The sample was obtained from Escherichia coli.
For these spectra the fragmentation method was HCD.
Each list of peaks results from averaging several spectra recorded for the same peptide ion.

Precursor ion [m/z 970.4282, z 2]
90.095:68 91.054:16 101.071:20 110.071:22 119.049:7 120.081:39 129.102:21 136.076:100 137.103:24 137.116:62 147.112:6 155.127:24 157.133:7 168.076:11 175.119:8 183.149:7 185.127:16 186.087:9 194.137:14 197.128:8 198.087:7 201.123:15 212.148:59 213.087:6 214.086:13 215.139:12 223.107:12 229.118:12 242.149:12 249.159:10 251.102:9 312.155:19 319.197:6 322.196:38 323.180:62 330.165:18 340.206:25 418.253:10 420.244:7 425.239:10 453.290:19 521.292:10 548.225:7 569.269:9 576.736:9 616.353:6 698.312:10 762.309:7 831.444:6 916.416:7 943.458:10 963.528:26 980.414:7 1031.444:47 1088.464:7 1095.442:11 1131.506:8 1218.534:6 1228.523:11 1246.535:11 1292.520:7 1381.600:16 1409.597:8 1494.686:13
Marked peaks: 101.07 = Imm-Q, 120.08 = Imm-F, 136.08 = Imm-Y
Top candidate: F[Oxidation]MGR[Oxidation]DEFADGASYLQGK[Oxidation] [uncertain, 60%] / something else [uncertain, 40%]